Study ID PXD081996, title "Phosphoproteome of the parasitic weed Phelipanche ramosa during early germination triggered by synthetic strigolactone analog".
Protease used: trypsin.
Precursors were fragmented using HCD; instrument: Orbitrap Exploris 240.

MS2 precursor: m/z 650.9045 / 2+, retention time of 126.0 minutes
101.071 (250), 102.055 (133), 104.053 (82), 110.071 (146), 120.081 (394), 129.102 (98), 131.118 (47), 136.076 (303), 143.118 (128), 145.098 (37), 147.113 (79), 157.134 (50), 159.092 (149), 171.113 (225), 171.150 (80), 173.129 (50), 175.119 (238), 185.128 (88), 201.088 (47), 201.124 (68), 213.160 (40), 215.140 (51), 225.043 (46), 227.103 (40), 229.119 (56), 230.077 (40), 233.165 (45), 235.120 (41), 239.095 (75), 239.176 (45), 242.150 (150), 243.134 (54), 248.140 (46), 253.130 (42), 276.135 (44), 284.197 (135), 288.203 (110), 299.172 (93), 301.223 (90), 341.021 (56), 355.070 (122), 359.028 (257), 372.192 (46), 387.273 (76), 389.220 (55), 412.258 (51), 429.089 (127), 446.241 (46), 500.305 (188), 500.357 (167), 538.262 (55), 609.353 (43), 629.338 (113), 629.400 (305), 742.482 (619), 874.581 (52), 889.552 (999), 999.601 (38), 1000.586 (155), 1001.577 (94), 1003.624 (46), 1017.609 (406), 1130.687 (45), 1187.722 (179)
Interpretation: LGLQFIELVLR
Conf.: firm, 99%
PTMs: none
Calculated monoisotopic mass: 1299.7915 Da
Error: +2.3 ppm
Intensity explained: 65%
Cleavages seen: 10 of 10
Precursor neutral mass: 1299.794 Da
Residues whose order the peaks leave open: none
Labelled peaks: y7 at 889.552, y6 at 742.482, y8 at 1017.609, Imm-F at 120.081, y5 at 629.400, Imm-Q at 101.071, y1 at 175.119, b2 at 171.113, y8-H2O++ at 500.305, y10 at 1187.722, y4 at 500.357, y8-NH3 at 1000.586, internal-LQ at 242.150, b3 at 284.197, Imm-E at 102.055, a2 at 143.118, y2 at 288.203, internal-GLQ at 299.172, y3 at 387.273, internal-LQF at 389.220, internal-IE at 243.134, internal-IE-CO at 215.140, b4 at 412.258, internal-GLQF at 446.241, internal-QF-CO at 248.140, y9 at 1130.687, internal-QF at 276.135, internal-LV at 213.160, y8-H2O at 999.601